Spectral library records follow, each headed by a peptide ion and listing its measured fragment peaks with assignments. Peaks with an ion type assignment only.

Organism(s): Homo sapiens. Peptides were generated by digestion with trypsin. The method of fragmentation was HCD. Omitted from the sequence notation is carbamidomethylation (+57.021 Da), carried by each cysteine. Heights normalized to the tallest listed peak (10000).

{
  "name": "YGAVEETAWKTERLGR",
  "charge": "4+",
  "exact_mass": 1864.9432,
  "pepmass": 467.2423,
  "mass_to_charge": [136.08, 193.10, 201.12, 221.09, 229.12, 292.13, 430.26, 492.59, 492.92, 523.30, 525.61, 525.95, 549.29, 549.63, 558.82, 568.30, 568.63, 609.34, 673.86, 674.36, 729.38, 729.88, 738.38, 738.88, 787.91, 788.42],
  "relInt": [10000, 901, 2673, 2737, 1414, 1052, 989, 1175, 1401, 1770, 3176, 4026, 2795, 3533, 1486, 5532, 8394, 2354, 3311, 3701, 1146, 1166, 6641, 6914, 1091, 1388],
  "ann": ["immonium Y", "a_2", "internal VE-28", "b_2", "internal VE", "b_3", "y_7^2+", "y_12^3+", "y_12^3+ 13C", "y_8^2+", "y_13^3+", "y_13^3+ 13C", "y_14^3+", "y_14^3+ 13C", "y_9^2+", "y_15^3+", "y_15^3+ 13C", "y_10^2+", "y_11^2+", "y_11^2+ 13C", "y_12-18^2+", "y_12-18^2+ 13C", "y_12^2+", "y_12^2+ 13C", "y_13^2+", "y_13^2+ 13C"]
}
Reliability: very strong, 99%

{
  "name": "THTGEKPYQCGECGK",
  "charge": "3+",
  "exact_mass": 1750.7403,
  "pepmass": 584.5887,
  "mass_to_charge": [129.10, 147.11, 204.14, 221.10, 239.11, 288.12, 364.16, 549.72, 550.23, 550.91, 551.24, 578.59, 613.77, 706.80, 710.26, 757.32, 757.82, 765.81, 821.29, 1098.43],
  "relInt": [5576, 898, 517, 469, 10000, 595, 1238, 714, 1262, 1039, 1294, 5723, 856, 1272, 3071, 5439, 5889, 2019, 1024, 7905],
  "ann": ["y_1-18", "y_1", "y_2", "b_2-18", "b_2", "internal TGE", "y_3", "y_9^2+", "y_5", "y_14^3+", "y_14^3+ 13C", "prec-18^3+", "y_10^2+", "y_12^2+", "y_6", "y_13^2+", "y_13^2+ 13C", "b_13-18^2+", "y_7-17", "y_9"]
}
Reliability: strong, 90%

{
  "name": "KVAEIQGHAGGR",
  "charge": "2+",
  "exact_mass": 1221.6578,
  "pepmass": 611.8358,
  "mass_to_charge": [175.12, 232.14, 360.20, 458.76, 497.26, 498.26, 541.34, 547.79, 554.28, 665.31, 682.34, 795.43, 863.48, 924.48, 995.51, 1094.58],
  "relInt": [1110, 903, 928, 604, 759, 4212, 669, 746, 4462, 661, 5767, 3786, 870, 3916, 10000, 3216],
  "ann": ["y_1", "y_2", "y_4", "b_9-18^2+", "y_5", "y_10^2+", "b_5", "y_11^2+", "y_6", "y_7-17", "y_7", "y_8", "b_8", "y_9", "y_10", "y_11"]
}
Reliability: very strong, 99%

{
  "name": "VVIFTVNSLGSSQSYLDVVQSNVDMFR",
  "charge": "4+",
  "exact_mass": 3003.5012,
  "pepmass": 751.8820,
  "mass_to_charge": [120.08, 136.08, 171.15, 175.12, 199.14, 216.10, 228.13, 233.16, 261.16, 312.23, 322.19, 392.18, 453.23, 479.21, 489.73, 560.34, 568.26, 641.40, 659.42, 667.32, 781.36, 842.48, 868.40, 979.43, 996.46, 1095.53, 1194.59, 1309.61, 1422.69],
  "relInt": [2172, 3689, 6475, 1859, 7192, 2451, 634, 654, 929, 1993, 1252, 1252, 3635, 1194, 1506, 618, 5444, 1837, 684, 2275, 3711, 1414, 10000, 3762, 9404, 5493, 1547, 2404, 1219],
  "ann": ["immonium F", "immonium Y", "a_2", "y_1", "b_2", "internal SQ", "internal VQ", "internal IF-28", "internal IF", "b_3", "y_2", "internal YLD", "y_3", "internal SYLD", "y_8-18^2+", "b_5", "y_4", "b_6-18", "b_6", "y_5", "y_6", "b_8-18", "y_7", "y_8-17", "y_8", "y_9", "y_10", "y_11", "y_12"]
}
Reliability: very strong, 99%

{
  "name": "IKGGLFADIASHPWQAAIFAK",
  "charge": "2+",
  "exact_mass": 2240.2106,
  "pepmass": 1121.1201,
  "mass_to_charge": [120.08, 129.10, 147.11, 365.22, 802.45, 882.47, 939.01, 986.56, 1000.52, 1012.54, 1031.57, 1048.06, 1112.61, 1168.64, 1210.67, 1255.67, 1326.72, 1554.81, 1625.84, 1626.86],
  "relInt": [2607, 10000, 2869, 3469, 1239, 4190, 4057, 1228, 2800, 1472, 6275, 3806, 2605, 2587, 4464, 1231, 3172, 2595, 1300, 1593],
  "ann": ["immonium F", "y_1-18", "y_1", "y_3", "b_8", "b_17^2+", "b_18^2+", "b_10", "y_19^2+", "b_19^2+", "y_9", "b_20^2+", "prec-17^2+", "y_10", "b_12", "y_11", "y_12", "y_14", "y_15", "y_15 13C"]
}
Reliability: very strong, 99%

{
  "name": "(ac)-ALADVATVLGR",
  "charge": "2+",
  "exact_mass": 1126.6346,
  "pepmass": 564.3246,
  "mass_to_charge": [175.12, 199.14, 201.12, 209.13, 227.14, 232.14, 345.22, 413.20, 545.34, 616.38, 715.44, 830.47, 901.51],
  "relInt": [4690, 10000, 859, 977, 4121, 747, 717, 1989, 1737, 5068, 2356, 2524, 4612],
  "ann": ["y_1", "a_2", "internal TV", "b_2-18", "b_2", "y_2", "y_3", "b_4", "y_5", "y_6", "y_7", "y_8", "y_9"]
}
Reliability: very strong, 99%